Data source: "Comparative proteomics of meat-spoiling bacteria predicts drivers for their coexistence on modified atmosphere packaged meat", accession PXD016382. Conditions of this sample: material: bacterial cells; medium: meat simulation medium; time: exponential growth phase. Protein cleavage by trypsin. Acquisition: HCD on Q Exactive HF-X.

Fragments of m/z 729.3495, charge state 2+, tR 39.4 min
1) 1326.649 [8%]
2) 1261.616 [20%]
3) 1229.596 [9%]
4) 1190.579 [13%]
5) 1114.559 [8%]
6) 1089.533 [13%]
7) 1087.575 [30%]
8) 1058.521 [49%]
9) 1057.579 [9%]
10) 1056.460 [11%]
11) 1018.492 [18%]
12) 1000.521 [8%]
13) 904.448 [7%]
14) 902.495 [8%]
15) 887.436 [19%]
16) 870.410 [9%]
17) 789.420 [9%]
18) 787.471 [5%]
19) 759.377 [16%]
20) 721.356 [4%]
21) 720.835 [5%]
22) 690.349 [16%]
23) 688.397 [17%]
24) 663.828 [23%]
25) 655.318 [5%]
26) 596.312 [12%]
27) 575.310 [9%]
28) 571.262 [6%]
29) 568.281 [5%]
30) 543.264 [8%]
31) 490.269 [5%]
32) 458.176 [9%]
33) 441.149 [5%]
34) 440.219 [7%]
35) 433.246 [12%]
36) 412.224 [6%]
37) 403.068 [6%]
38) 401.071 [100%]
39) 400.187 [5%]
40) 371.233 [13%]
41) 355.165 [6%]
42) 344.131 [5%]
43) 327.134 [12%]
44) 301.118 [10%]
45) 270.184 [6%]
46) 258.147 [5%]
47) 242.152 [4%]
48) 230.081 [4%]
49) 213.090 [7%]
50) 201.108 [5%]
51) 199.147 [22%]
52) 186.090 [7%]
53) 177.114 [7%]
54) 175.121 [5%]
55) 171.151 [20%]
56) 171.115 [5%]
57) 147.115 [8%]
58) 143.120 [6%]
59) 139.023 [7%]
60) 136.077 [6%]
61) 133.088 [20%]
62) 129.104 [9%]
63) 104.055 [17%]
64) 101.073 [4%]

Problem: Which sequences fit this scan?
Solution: MPDNIQYYGTQK
Posterior probability: 0.99

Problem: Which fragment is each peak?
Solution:
663.828: y11++
887.436: y7
104.055: immonium M
759.377: y6
596.312: y5
327.134: PDN internal
433.246: y4
129.104: y1-H2O
1229.596: y10
458.176: b4
870.410: y7-NH3
543.264: a5
1000.521: y8
1114.559: y9
147.115: y1
1326.649: y11
440.219: PDNI internal
136.077: immonium Y
571.262: b5
720.835: p-NH3++
258.147: y2-NH3
201.108: a2
655.318: y11-NH3++
344.131: b3
441.149: b4-NH3
568.281: IQYY internal
101.073: immonium Q

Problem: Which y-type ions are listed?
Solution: y1, y4, y5, y6, y7, y8, y9, y10 and y11.